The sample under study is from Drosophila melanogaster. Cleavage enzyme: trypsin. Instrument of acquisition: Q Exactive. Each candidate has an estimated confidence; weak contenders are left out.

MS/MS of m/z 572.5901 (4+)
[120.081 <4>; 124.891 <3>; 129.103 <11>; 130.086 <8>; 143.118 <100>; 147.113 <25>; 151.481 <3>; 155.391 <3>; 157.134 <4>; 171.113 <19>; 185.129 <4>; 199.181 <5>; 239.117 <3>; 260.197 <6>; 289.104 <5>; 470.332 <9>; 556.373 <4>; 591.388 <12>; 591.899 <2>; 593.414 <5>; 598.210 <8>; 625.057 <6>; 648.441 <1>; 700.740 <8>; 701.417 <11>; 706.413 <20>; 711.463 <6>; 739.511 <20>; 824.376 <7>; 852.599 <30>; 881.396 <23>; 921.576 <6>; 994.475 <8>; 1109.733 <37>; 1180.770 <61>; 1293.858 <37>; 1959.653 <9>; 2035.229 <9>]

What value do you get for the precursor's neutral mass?
The m/z less the proton mass (1.00728), all multiplied by 4, is 2286.331 Da.

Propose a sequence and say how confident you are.
GLEDTHDLLLAGSLLLRPIIK
ID confidence: 99%

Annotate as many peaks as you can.
147.11 y1, 260.20 y2, 470.33 y4, 739.51 y6, 852.60 y7, 1109.73 y10, 1180.77 y11, 1293.86 y12, 625.06 y17^3+, 706.41 y19^3+, 171.11 b2, 881.40 b8, 994.48 b9, 129.10 y1-H2O, 130.09 y1-NH3, 143.12 a2, 157.13 int(LA-CO), 185.13 int(LA)